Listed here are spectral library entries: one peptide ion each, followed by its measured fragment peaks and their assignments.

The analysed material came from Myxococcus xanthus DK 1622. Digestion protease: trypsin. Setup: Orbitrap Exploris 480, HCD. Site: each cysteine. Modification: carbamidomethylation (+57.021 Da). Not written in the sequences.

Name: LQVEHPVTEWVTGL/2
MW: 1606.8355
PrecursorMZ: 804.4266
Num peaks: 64
258.162 9 int. WV-CO
272.160 9 y3-H2O
286.154 7 int. WV
290.171 100 y3
341.221 6 b3
369.190 6 int. WVT-H2O
371.231 5 y4-H2O
387.204 7 int. WVT
389.240 11 y4
417.175 7 int. TEW
517.269 13 b9^2
579.326 10 a5
587.806 6
595.284 17
596.312 28
600.769 7
601.309 5 b10-H2O^2
601.802 7 b10-NH3^2
607.320 37 b5
610.309 37 b10^2
613.297 5 int. PVTEW
645.842 7
659.848 8 b11^2
660.347 9 b11^2 M+1
701.355 7 b12-H2O^2
710.368 19 b12^2
712.370 8 int. PVTEWV
718.354 6
730.376 6
739.382 5
787.393 6 y7-H2O
795.424 6 p-H2O^2
795.919 7 p-NH3^2
796.409 6
849.430 5
855.404 9
886.476 5 b8-H2O
904.489 11 b8
950.476 5
961.498 7
978.466 13
982.490 7
1002.487 5
1015.519 13 b9-H2O
1016.509 7 b9-NH3
1033.532 89 b9
1076.026 6
1076.525 12
1090.554 7
1106.549 5
1175.628 6
1189.622 17
1191.618 16 a10
1200.536 10
1202.600 5
1218.559 7
1219.611 98 b10
1290.682 13 a11
1318.680 97 b11
1347.607 7
1365.615 6
1366.702 6 y12
1419.695 5
1420.718 5
Estimated probability: 0.99

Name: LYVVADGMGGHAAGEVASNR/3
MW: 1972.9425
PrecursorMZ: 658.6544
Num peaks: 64
250.163 13
263.139 6 int. YV
270.182 2 int. VVA
277.155 100 b2
289.162 3 y2
317.193 2
348.121 2
362.207 3 int. YVV
376.226 29 b3
388.228 2
398.206 2
440.175 2
447.227 10 y4
458.301 3
459.269 3
475.290 3 b4
506.251 8 y10^2
534.759 5 y11^2
535.269 2
546.300 10 y5
563.273 11 y12^2
590.308 4
598.240 3
626.236 6
628.793 7 y13^2
641.322 3
648.797 3
649.285 2
675.338 3 y6
697.279 7
705.816 2
706.304 3 y15-NH3^2
714.817 37 y15^2
719.349 6
725.302 4
732.363 22 y7
741.331 7 y16-H2O^2
750.336 88 y16^2
757.385 2
768.314 5
790.864 6 y17-H2O^2
796.346 6
799.870 88
803.400 26 y8
824.367 4
840.400 5 y18-H2O^2
848.394 5
849.404 85
867.381 4
874.436 28 y9
876.430 2
895.410 3
930.935 12 y19^2
949.437 6
950.443 8
966.443 3
1011.496 9 y10
1053.446 4
1068.513 7 y11
1125.537 17 y12
1152.499 3
1313.595 4 y14
1428.617 3 y15
1499.648 4
Estimated probability: 0.99

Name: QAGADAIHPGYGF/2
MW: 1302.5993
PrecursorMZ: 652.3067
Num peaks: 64
272.173 6
283.140 18
311.135 13 b4-NH3
315.130 7 int. AGAD
318.147 13 int. PGY
373.684 8 b8-H2O^2
375.164 9 int. PGYG
376.187 10
386.172 7 y3
409.231 7
425.178 18 b5-H2O
426.161 26 b5-NH3
437.215 9 int. DAIH
450.720 9 b10-H2O^2
456.741 8
457.239 20
458.248 29
496.214 11 b6-H2O
497.199 18 b6-NH3
518.253 10
521.759 7
532.261 9
540.246 100 y5
560.766 7 b12-H2O^2
561.300 14
565.274 17
595.296 17
609.299 18 b7-H2O
617.327 10
628.337 9
629.349 7
634.307 7
643.302 77 p-H2O^2
659.294 12
677.304 28 y6
718.366 12
719.356 6
730.406 11
737.405 7
746.358 33 b8-H2O
747.380 28
748.405 13
764.373 10 b8
775.409 14
790.387 16 y7
805.343 8
818.437 12
829.430 29
842.381 19
859.449 9
861.428 29 b9
863.448 13
913.462 15
915.490 61
941.449 36
976.454 42 y9
1040.520 15
1042.520 11
1047.478 8 y10
1064.475 8 b11-NH3
1075.618 6
1104.511 53 y11
1121.490 7 b12-NH3
1175.547 11 y12
Estimated probability: 0.99

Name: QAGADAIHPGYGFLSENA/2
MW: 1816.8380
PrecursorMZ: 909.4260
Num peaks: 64
252.098 19
257.126 17 b3
283.140 20
311.136 19 b4-NH3
315.131 31 y3-H2O
331.125 27 int. SEN
332.108 34
333.142 19 y3
403.145 24 y4-NH3
420.173 27 y4
425.179 29 b5-H2O
426.161 45 b5-NH3
497.199 51 b6-NH3
609.300 23 b7-H2O
610.288 27 b7-NH3
634.292 25 b13-H2O^2
635.311 21
690.837 20 b14-H2O^2
691.335 24 b14-NH3^2
693.326 25
719.352 17
734.346 18 b15-H2O^2
734.850 19 b15-NH3^2
746.358 51 b8-H2O
747.347 80 b8-NH3
764.368 52 b8
789.872 17
798.873 25 b16-H2O^2
817.401 21
856.394 40 b17-NH3^2
865.404 17
867.390 20
868.380 18
891.913 29
900.423 77 y8
900.921 100 p-NH3^2
966.439 35
969.977 24
970.466 43
1037.467 24 y10-NH3
1054.488 94 y10
1064.480 19 b11-NH3
1068.033 22
1068.533 40
1121.499 38 b12-NH3
1125.070 26
1173.531 16 y11-H2O
1191.546 29 y11
1268.573 76 b13-NH3
1285.594 18 b13
1286.607 26 y12-H2O
1288.593 18
1375.682 24 y13
1376.656 22
1381.659 80 b14-NH3
1385.638 26
1386.623 20
1398.682 33 b14
1451.683 17
1468.691 25 b15-NH3
1490.698 23 y14
1491.679 21
1597.713 26 b16-NH3
1618.762 36 y16
Estimated probability: 0.99